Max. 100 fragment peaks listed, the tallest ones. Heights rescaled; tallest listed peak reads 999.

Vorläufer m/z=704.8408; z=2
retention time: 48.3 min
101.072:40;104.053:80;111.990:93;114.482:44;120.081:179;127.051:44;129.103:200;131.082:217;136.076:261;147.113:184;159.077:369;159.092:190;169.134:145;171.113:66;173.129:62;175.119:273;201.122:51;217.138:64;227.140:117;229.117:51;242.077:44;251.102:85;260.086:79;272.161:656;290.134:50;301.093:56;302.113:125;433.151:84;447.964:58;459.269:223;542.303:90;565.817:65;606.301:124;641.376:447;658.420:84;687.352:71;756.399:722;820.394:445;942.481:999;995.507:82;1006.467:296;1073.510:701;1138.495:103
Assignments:
y1 +R	175.119
y5	459.269
y6 +M[Oxidation]	606.301
y8 +DV	820.394
y9 +W	1006.467
b2 +SA	159.077
b3 +I	272.161
y6-CH4SO	542.303
y7-CH4SO	641.376
y8-CH4SO	756.399
y9-CH4SO	942.481
a2	131.082
int(MWD)	433.151
immonium M	104.053
immonium W	159.092
Top candidate: SAIMWDVM[Oxidation]GGVAR
Assignment confidence: very strong, 99%
Modified residues: oxidation on M8; Molecular formula: C60H97N17O18S2; Calculated mass: 1407.6639 Da; Precursor error: +2.2 ppm; Explained intensity: 62%; Bonds covered: 7 of 12; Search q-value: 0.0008; Measured neutral mass: 1407.667 Da

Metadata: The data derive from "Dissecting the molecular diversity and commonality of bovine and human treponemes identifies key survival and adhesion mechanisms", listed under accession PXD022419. The sample: organism: Treponema pedis; material: cell pellet. Enzyme used for proteolysis: trypsin. Analysis was carried out on Q Exactive.